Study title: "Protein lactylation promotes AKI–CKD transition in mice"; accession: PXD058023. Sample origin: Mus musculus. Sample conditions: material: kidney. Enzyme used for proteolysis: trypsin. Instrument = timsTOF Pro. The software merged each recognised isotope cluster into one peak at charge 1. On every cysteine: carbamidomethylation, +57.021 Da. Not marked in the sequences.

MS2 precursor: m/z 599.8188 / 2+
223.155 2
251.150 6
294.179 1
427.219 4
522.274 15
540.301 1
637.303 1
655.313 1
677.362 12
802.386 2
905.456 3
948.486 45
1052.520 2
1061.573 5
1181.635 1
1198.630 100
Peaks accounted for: 294.179 [y2] | 522.274 [y4] | 637.303 [y5] | 948.486 [y7] | 1061.573 [y8] | 251.150 [b2] | 677.362 [b5] | 905.456 [b7] | 1052.520 [b8] | 223.155 [a2] | 1198.630 [prec] | 427.219 [PK[hydroxyisobutyryl]D internal] | 540.301 [LPK[hydroxyisobutyryl]D internal] | 655.313 [PK[hydroxyisobutyryl]DPM internal] | 802.386 [PK[hydroxyisobutyryl]DPMF internal]
Interpretation: HLPK[hydroxyisobutyryl]DPMFK (highly likely)
Monoisotopic mass: 1197.6216 Da; Mass error: +1.2 ppm; Matched intensity: 99%; Bonds covered: 6 of 8; Measured neutral mass: 1197.623 Da